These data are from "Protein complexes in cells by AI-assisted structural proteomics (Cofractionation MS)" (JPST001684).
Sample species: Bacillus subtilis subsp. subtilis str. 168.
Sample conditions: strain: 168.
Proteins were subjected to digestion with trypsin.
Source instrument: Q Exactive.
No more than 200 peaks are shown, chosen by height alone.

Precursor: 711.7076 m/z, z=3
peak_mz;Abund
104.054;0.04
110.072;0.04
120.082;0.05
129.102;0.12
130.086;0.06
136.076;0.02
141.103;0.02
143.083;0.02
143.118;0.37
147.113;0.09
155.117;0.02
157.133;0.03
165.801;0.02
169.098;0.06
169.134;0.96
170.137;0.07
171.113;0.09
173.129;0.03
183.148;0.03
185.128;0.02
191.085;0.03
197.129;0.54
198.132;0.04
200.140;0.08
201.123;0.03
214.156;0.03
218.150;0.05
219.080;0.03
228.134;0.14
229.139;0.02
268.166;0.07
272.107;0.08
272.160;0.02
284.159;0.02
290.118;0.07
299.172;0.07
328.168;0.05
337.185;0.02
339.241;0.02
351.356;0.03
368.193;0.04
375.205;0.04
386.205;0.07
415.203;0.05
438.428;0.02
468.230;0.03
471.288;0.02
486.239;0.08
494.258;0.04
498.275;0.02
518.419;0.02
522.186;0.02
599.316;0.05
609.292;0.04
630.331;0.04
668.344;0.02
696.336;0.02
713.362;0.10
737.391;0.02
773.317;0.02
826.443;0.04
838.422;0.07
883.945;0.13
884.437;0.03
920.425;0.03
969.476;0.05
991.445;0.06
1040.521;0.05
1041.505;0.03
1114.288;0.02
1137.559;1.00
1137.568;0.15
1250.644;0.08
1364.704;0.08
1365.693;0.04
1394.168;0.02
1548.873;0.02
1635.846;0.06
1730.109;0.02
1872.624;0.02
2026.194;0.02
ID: GLPVMSAINLPAMTKDEFAK [firm]
PTMs: none | Molecular formula: C95H157N23O28S2 | Theoretical neutral mass: 2132.1010 Da | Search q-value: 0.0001 | Species: Bacillus subtilis | Observed mass: 2132.101 Da | Order not fixed by the main ion series: G1-L2, S6-I8, E17-F18
Peak assignments: Imm-M (104.054), Imm-F (120.082), y1-H2O (129.102), y1-NH3 (130.086), internal PA-CO (141.103), a2 (143.118), y1 (147.113), internal AI-CO (157.133), internal PA (169.098), internal PV-CO (169.134), internal PV-CO M+1 (170.137), b2 (171.113), internal AI (185.128), internal MS-CO (191.085), internal PV (197.129), internal PV M+1 (198.132), y2-H2O (200.140), y2-NH3 (201.123), y2 (218.150), internal MS (219.080), internal IN (228.134), internal IN M+1 (229.139), b3 (268.166), internal MSA-H2O (272.107), internal SAI (272.160), internal MSA (290.118), internal AIN (299.172), internal PVM (328.168), internal SAIN (386.205), internal PVMS (415.203), internal PVMSA (486.239), y4 (494.258), b5 (498.275), y5 (609.292), y6 (737.391), y7 (838.422), y16++ (883.945), y8 (969.476), y9 (1040.521), y10 (1137.559), y11 (1250.644), y12 (1364.704), y15 (1635.846)